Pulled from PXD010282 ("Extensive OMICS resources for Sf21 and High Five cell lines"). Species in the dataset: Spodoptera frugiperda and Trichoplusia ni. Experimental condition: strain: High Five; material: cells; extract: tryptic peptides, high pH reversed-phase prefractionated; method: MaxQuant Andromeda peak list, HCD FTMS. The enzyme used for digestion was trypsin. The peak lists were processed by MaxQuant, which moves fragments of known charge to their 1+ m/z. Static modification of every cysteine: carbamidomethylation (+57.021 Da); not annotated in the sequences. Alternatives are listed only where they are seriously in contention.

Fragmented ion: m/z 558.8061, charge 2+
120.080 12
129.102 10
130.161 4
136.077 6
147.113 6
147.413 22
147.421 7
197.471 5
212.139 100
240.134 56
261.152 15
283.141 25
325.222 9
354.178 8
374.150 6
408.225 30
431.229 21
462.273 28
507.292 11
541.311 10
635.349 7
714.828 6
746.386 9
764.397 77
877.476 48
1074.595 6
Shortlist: {"[-17.0265]-QKINEIFNK": "almost certain, 98%"}
Mods: cyclisation to pyroglutamate on the N-terminus; Error: +0.1 ppm; Matched intensity: 68%; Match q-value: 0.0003; Observed mass: 1115.598 Da; Residues the ladder does not order: Q1-K2, N4-I6
Marked peaks:
120.080 → F immonium
129.102 → y1-H2O
147.113 → y1
212.139 → a2
240.134 → b2
261.152 → y2
325.222 → a3
408.225 → y3
746.386 → y6-H2O
764.397 → y6
877.476 → y7